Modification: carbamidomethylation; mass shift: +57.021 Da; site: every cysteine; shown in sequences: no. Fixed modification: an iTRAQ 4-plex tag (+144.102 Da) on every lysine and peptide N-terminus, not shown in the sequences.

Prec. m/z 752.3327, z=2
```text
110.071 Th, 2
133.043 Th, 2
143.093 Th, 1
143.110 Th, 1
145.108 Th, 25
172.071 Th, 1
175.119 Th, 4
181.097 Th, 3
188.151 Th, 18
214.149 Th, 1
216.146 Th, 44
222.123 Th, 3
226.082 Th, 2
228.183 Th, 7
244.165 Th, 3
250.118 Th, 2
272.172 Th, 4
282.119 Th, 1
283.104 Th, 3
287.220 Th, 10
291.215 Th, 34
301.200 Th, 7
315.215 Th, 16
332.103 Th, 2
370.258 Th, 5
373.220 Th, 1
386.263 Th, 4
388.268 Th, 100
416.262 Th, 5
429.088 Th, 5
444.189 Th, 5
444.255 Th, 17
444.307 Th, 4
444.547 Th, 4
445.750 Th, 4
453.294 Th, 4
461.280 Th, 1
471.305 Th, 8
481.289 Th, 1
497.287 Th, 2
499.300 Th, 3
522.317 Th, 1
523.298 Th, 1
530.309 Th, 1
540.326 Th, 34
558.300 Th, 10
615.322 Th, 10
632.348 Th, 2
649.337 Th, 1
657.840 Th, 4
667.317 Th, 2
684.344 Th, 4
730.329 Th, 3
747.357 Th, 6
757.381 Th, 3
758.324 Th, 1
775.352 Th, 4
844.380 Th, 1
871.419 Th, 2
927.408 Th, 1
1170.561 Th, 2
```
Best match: AVENGCCT(ph)PK [99%]
Chemical formula: C52[13C]6H99N16[15N]2O22PS2
Theoretical neutral mass: 1502.6502 Da
Precursor error: +0.4 ppm
Cleavages seen: 8 of 9
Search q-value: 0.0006
Protein's organism: Homo sapiens
Neutral mass: 1502.651 Da
Ions assigned: 133.043 imm(C(cam)); 145.108 intact tag; 172.071 internal NG; 188.151 a1; 216.146 b1; 287.220 a2; 291.215 y1; 315.215 b2; 332.103 internal NGC; 370.258 y2-H2O; 388.268 y2; 416.262 a3; 444.255 b3; 471.305 y3-H3PO4; 530.309 a4; 558.300 b4; 615.322 b5; 747.357 a6; 758.324 b6-NH3; 775.352 b6

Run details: The sample originates from Homo sapiens. Experimental condition: strain: HCT116; material: cells; extract: IMAC phosphopeptide enrichment; itraq mix: metastatic clone (116, 117) and non-metastatic parent clone (114, 115). Proteolysis: trypsin. Instrument = LTQ Orbitrap Velos.